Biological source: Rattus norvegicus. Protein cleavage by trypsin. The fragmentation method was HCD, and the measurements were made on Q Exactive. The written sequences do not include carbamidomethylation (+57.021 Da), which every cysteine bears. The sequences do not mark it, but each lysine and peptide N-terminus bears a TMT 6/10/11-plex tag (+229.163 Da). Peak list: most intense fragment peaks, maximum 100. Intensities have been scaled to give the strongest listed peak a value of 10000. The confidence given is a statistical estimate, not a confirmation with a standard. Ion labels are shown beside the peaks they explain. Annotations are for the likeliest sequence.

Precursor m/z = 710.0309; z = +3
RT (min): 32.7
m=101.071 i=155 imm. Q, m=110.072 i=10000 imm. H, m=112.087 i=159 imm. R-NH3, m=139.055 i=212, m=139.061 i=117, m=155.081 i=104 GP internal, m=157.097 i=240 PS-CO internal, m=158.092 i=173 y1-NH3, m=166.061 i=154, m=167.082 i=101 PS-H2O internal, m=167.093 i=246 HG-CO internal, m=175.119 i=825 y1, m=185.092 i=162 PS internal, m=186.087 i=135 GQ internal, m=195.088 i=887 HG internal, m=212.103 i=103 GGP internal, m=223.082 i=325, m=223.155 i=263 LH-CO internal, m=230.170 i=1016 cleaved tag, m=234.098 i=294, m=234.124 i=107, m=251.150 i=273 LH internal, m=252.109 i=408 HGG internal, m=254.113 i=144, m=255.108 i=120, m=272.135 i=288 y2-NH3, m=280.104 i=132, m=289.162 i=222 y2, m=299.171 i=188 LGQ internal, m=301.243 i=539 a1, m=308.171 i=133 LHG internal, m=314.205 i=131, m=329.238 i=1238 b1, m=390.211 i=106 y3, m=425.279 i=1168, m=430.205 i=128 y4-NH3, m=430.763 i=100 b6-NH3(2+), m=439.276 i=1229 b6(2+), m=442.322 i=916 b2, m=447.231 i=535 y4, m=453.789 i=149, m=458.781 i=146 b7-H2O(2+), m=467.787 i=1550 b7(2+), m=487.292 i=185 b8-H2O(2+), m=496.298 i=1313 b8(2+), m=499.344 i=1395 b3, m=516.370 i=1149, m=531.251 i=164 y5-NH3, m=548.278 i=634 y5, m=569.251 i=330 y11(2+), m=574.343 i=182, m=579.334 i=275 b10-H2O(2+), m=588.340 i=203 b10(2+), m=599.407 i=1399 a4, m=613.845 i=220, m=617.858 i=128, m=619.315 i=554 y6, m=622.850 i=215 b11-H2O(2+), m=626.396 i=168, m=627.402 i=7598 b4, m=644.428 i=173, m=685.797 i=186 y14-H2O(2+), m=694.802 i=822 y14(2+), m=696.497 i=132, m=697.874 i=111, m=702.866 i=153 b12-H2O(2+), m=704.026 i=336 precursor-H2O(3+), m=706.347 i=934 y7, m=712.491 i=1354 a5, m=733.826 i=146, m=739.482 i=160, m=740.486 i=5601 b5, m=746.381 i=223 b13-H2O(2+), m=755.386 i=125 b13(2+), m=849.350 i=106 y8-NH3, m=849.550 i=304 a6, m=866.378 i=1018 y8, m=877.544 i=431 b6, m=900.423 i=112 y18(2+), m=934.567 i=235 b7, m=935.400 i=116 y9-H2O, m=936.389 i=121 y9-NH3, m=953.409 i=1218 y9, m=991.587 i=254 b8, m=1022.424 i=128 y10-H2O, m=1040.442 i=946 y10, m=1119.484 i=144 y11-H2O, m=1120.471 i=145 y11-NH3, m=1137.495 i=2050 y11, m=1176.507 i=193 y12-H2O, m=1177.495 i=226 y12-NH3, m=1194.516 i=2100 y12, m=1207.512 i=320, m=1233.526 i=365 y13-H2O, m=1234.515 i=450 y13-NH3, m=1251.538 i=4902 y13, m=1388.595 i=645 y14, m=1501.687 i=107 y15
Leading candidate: VLGQLHGGPSSCSATGTNR [0.99]
Calculated monoisotopic mass: 2127.0694 Da | Error: +0.7 ppm | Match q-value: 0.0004 | Protein: Protease 1 (P15636) | Protein positions: 410-428 | Species: Achromobacter lyticus | Measured neutral mass: 2127.071 Da